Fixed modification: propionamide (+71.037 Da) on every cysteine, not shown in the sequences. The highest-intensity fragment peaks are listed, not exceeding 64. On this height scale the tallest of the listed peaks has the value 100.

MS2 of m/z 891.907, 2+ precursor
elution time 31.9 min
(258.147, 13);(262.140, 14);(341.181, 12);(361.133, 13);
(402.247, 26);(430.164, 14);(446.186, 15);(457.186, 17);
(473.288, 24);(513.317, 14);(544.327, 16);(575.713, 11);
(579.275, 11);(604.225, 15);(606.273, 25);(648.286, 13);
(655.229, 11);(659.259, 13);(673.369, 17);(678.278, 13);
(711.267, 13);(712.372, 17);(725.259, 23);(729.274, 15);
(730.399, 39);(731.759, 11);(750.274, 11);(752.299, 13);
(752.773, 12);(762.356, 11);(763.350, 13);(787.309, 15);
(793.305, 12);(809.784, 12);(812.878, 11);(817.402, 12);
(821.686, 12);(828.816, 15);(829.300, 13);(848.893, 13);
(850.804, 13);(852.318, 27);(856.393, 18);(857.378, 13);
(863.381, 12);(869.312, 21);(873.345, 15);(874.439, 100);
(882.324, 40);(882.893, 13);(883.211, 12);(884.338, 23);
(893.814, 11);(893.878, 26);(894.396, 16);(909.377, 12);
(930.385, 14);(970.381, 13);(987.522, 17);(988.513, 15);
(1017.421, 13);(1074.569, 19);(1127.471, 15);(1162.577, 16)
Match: ASDSSSSSSLGSGEAAGLGR
Confidence: 99%
Could also be: none close
Mods: none | Elemental formula: C68H115N23O33 | Bonds covered: 11 of 19 | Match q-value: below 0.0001 | Protein: Leucine-rich repeat and fibronectin type-III domain-containing protein 2 (LRFN2, Q9ULH4) | Position in protein: 618-637 | Organism: Homo sapiens | Neutral mass: 1781.799 Da
Identified fragments:
(258.147, 13) "int SLG";(262.140, 14) "none";(341.181, 12) "none";(361.133, 13) "b4+";
(402.247, 26) "y4+";(430.164, 14) "b5-H2O+";(446.186, 15) "none";(457.186, 17) "none";
(473.288, 24) "y5+";(513.317, 14) "none";(544.327, 16) "y6+";(575.713, 11) "none";
(579.275, 11) "none";(604.225, 15) "b7-H2O+";(606.273, 25) "none";(648.286, 13) "none";
(655.229, 11) "none";(659.259, 13) "none";(673.369, 17) "y7+";(678.278, 13) "none";
(711.267, 13) "none";(712.372, 17) "y8-H2O+";(725.259, 23) "none";(729.274, 15) "none";
(730.399, 39) "none";(731.759, 11) "none";(750.274, 11) "none";(752.299, 13) "none";
(752.773, 12) "none";(762.356, 11) "none";(763.350, 13) "none";(787.309, 15) "none";
(793.305, 12) "none";(809.784, 12) "none";(812.878, 11) "y18++";(817.402, 12) "y9+";
(821.686, 12) "none";(828.816, 15) "none";(829.300, 13) "none";(848.893, 13) "none";
(850.804, 13) "none";(852.318, 27) "none";(856.393, 18) "y19++";(857.378, 13) "none";
(863.381, 12) "none";(869.312, 21) "none";(873.345, 15) "none";(874.439, 100) "y10+";
(882.324, 40) "none";(882.893, 13) "precursor-H2O++";(883.211, 12) "none";(884.338, 23) "none";
(893.814, 11) "none";(893.878, 26) "none";(894.396, 16) "none";(909.377, 12) "b10+";
(930.385, 14) "none";(970.381, 13) "none";(987.522, 17) "y11+";(988.513, 15) "none";
(1017.421, 13) "none";(1074.569, 19) "y12+";(1127.471, 15) "none";(1162.577, 16) "none"

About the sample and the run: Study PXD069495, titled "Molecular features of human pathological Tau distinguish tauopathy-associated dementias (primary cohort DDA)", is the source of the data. Organism: Homo sapiens. Conditions of this sample: material: cerebral cortex; clinical group: chronic traumatic encephalopathy; extract: sarkosyl-insoluble fraction. Cleavage enzyme: trypsin. MS used: timsTOF Pro.